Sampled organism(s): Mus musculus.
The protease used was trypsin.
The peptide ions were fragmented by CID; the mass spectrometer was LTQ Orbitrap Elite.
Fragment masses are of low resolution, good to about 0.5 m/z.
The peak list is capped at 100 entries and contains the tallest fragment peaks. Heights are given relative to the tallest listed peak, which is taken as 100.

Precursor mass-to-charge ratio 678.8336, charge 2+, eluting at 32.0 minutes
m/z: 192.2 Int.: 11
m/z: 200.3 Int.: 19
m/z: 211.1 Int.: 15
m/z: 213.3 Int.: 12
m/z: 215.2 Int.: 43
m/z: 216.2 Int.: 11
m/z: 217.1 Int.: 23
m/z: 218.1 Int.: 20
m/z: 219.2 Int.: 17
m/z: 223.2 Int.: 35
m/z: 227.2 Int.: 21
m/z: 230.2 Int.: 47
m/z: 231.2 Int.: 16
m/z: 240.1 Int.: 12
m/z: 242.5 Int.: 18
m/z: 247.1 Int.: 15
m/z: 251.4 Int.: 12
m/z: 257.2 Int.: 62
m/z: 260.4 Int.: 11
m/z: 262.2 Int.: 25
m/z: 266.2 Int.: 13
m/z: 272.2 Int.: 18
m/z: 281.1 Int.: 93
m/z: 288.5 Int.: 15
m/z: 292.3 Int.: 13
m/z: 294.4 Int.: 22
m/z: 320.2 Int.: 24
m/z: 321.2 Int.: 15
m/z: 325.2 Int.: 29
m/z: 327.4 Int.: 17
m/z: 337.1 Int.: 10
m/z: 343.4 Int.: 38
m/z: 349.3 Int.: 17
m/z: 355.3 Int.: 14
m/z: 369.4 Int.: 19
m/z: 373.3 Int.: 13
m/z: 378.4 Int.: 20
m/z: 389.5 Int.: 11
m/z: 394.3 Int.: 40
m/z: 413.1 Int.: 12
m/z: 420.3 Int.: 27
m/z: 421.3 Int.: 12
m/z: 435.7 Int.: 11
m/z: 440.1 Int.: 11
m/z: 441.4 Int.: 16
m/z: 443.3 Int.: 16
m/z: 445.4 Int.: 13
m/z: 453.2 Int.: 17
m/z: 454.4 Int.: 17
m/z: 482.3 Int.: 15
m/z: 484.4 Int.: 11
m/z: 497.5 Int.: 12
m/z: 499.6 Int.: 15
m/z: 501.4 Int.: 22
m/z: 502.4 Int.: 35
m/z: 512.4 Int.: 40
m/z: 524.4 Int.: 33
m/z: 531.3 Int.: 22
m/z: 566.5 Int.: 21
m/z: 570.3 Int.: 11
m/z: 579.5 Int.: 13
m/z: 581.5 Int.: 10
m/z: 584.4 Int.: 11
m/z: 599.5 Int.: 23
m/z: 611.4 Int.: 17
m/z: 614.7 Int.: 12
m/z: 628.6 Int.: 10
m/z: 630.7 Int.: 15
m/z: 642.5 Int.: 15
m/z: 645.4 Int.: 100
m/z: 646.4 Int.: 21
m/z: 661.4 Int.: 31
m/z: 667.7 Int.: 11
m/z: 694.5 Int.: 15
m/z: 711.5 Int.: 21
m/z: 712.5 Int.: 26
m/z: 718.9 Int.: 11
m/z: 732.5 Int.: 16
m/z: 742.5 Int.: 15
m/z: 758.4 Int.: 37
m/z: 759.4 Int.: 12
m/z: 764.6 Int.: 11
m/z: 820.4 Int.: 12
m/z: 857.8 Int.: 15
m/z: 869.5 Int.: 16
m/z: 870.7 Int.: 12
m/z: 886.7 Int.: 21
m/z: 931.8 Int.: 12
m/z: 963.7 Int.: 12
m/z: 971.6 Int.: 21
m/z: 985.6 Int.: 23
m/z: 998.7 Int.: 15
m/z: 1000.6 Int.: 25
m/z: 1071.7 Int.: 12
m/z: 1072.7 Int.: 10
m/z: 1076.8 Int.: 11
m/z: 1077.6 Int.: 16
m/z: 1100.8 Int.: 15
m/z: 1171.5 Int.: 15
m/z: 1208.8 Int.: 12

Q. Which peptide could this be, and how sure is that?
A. TLQQQINHIM(+15.99)D
Probability correct: 99%

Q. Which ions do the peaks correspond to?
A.
mz,ion
215.2,b2
281.1,y2
325.2,b3-H2O
343.4,b3
394.3,y3
443.3,a4
453.2,b4-H2O
531.3,y4
645.4,y5
646.4,y5 13C
694.5,b6-H2O
712.5,b6
758.4,y6
759.4,y6 13C
869.5,y7-NH3
963.7,b8

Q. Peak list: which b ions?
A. b2, b3, b6 and b8.

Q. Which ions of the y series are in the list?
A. y2, y3, y4, y5 and y6.

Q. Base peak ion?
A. m/z 645.4 is assigned as y5, that is, the last 5 residues (NHIMD), charge 1+.